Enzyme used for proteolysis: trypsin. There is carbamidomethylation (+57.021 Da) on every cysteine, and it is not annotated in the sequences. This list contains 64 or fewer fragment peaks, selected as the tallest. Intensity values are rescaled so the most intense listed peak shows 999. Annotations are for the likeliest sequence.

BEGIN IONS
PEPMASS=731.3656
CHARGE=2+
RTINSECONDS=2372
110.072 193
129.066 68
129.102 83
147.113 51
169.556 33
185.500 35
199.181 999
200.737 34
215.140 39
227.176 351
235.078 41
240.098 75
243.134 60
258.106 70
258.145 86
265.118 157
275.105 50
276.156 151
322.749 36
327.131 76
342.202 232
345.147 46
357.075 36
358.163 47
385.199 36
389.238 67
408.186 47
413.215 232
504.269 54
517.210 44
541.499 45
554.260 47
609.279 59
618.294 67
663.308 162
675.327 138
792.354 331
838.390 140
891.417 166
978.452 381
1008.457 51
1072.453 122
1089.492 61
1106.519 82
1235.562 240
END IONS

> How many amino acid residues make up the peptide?
12 residues long.

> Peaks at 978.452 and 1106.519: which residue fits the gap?
Measured gap 128.067 versus residue mass 128.059: a match to glutamine (Q).

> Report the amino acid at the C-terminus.
Lysine, K.

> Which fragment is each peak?
110.072	imm H
129.102	y1-H2O
147.113	y1
199.181	a2
215.140	int. LE-CO
227.176	b2
243.134	int. LE
258.145	y2-H2O
276.156	y2
413.215	y3
609.279	y10-H2O 2+
663.308	y5
792.354	y6
891.417	y7
978.452	y8
1089.492	y9-NH3
1106.519	y9
1235.562	y10

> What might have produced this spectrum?
LLEQSVESYHEK
Match probability: 0.99

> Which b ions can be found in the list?
b2.

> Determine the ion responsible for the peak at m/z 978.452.
The peak at m/z 978.452 is y8: the last 8 residues (SVESYHEK), charge 1+.

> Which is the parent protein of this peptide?
Fructose-bisphosphatase class I (EC518_10350, A0A438WSJ5, Helicobacter pylori), residues 73 to 84; the same sequence is also encoded elsewhere (other genes: 1).